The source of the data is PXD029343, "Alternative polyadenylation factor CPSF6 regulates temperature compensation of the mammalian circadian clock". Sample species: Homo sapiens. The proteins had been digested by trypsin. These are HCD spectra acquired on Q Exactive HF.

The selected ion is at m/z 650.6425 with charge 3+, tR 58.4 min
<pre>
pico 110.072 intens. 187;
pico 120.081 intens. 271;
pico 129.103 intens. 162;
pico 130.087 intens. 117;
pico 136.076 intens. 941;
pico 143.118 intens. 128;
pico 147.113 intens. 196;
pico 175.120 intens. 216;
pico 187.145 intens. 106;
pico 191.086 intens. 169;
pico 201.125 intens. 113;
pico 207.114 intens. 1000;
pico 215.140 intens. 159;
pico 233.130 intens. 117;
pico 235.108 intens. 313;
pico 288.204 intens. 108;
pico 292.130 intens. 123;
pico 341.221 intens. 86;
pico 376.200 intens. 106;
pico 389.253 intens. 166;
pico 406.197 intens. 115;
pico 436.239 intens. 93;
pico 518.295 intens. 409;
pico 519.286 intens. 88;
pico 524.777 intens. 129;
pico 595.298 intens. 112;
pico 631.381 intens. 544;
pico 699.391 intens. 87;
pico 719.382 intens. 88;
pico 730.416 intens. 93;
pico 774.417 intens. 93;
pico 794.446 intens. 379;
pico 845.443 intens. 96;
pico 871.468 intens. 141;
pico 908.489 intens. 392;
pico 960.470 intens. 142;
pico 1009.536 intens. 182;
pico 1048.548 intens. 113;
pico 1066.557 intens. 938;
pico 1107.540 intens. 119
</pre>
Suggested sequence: M[+15.9949]ALNHPYFN[+0.9840]DLDNQIK
Match confidence: high, 85%
Could also be: anything else (very low, 15%)
Modified residues: oxidation on M1 and deamidation on N9
Elemental formula: C86H128N22O28S
Theoretical neutral mass: 1948.8989 Da
Error: +3.5 ppm
Intensity explained: 27%
Bond coverage: 5 of 15
Taxon: Homo sapiens
Neutral mass: 1948.906 Da
Order not fixed by the main ion series: M1-Y7, L11-I15
Peaks accounted for: 136.08 [imm. Y] | 120.08 [imm. F] | 147.11 [y1] | 110.07 [imm. H] | 191.09 [a2] | 129.10 [y1-18] | 960.47 [y8] | 1107.54 [y9] | 130.09 [y1-17] | 845.44 [y7] | 730.42 [y6]